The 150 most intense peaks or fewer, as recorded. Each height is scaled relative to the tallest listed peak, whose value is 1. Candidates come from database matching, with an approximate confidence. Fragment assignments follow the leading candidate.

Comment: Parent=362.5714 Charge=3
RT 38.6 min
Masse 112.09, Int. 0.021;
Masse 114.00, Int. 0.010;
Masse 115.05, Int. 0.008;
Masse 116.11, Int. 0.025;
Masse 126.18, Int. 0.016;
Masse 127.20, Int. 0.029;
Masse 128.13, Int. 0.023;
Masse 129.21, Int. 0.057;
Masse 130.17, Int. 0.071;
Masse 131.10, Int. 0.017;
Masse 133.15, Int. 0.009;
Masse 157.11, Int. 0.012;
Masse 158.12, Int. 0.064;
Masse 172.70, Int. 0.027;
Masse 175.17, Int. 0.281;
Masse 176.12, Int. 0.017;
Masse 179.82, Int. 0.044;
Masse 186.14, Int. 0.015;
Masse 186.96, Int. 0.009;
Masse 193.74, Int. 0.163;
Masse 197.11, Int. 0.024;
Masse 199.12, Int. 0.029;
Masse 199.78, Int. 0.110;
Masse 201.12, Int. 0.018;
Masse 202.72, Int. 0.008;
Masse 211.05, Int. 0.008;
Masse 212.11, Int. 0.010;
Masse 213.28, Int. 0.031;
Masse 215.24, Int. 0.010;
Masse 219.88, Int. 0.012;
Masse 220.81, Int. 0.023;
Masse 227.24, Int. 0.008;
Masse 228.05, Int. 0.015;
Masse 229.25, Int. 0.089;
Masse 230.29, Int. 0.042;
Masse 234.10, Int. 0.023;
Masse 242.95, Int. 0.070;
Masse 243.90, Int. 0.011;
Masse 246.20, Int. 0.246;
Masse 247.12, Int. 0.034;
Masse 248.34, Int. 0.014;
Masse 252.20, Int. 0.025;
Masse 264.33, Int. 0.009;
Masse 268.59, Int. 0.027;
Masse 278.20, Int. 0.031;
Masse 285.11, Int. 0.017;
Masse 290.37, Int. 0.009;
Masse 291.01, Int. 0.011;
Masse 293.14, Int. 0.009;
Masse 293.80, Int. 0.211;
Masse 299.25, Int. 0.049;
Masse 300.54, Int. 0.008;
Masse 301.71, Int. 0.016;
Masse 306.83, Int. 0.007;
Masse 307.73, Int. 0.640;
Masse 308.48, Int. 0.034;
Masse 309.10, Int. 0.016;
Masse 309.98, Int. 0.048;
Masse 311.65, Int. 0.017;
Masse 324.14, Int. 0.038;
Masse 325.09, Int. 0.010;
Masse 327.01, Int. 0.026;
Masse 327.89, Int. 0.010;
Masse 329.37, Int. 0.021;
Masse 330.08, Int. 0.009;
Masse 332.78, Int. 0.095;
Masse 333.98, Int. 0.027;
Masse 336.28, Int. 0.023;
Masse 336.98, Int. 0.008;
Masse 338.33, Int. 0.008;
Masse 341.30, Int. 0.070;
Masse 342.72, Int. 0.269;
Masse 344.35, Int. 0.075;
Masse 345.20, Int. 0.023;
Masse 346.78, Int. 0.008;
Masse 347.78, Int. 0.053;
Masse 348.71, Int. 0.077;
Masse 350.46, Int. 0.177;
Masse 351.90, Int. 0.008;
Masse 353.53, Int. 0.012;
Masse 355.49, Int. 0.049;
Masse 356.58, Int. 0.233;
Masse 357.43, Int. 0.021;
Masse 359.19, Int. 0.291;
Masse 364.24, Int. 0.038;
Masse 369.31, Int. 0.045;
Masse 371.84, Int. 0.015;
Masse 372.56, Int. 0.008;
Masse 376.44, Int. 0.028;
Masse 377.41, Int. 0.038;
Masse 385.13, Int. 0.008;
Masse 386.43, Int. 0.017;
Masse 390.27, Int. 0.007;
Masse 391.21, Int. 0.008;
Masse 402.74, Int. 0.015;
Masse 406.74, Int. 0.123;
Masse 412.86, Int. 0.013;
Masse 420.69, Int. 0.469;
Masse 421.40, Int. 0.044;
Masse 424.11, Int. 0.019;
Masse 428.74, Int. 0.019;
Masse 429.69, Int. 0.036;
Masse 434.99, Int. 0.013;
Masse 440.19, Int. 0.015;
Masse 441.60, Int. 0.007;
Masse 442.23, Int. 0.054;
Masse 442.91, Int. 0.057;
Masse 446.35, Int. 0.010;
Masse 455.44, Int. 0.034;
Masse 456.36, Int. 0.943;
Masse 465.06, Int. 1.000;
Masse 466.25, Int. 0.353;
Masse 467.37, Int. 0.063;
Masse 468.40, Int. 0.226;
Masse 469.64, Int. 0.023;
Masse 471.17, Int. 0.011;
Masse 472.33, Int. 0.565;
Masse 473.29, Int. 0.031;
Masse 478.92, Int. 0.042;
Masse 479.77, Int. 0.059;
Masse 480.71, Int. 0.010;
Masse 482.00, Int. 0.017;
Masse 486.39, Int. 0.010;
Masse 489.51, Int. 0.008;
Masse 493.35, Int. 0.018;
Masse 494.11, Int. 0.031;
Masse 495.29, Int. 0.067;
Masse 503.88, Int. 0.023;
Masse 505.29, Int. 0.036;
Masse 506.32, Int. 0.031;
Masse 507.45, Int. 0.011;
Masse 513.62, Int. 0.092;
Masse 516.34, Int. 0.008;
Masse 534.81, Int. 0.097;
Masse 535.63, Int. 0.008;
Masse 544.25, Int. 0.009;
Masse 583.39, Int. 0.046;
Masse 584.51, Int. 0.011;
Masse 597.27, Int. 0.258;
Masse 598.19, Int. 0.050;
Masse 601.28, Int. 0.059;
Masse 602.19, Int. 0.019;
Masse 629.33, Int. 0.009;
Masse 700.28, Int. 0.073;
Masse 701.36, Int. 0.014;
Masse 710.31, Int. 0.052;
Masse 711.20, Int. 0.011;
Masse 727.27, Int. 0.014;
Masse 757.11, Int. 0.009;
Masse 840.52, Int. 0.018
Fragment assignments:
175.17: y1 +R
246.20: y2 +A
359.19: y3 +L
472.33: y4 +I
601.28: y5 +E
193.74: b1^2+ +(tmt)-R
307.73: b3^2+ +VE
420.69: b5^2+ +IL
456.36: b6^2+ +A
158.12: y1-NH3
468.40: b2-NH3
597.27: b3-NH3
356.58: parent-H2O^3+
473.29: y4 iso1
598.19: b3-NH3 iso1
602.19: y5 iso1
Hits:
1. (tmt)-RVEILAR [0.99]
Chemical formula: C45[13C]4H89N14[15N]O12
Monoisotopic mass: 1084.6920 Da
Precursor error: +0.4 ppm
Share of listed intensity explained: 45%
Bond coverage: 6 of 6
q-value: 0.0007
Species: Mus musculus

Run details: Sample: Mus musculus. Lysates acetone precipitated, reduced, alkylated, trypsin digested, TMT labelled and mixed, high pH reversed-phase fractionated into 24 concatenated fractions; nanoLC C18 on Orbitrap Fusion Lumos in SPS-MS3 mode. Cleavage enzyme: trypsin. Peptide fragmentation: CID. Expect fragment mass errors of up to 0.5 m/z.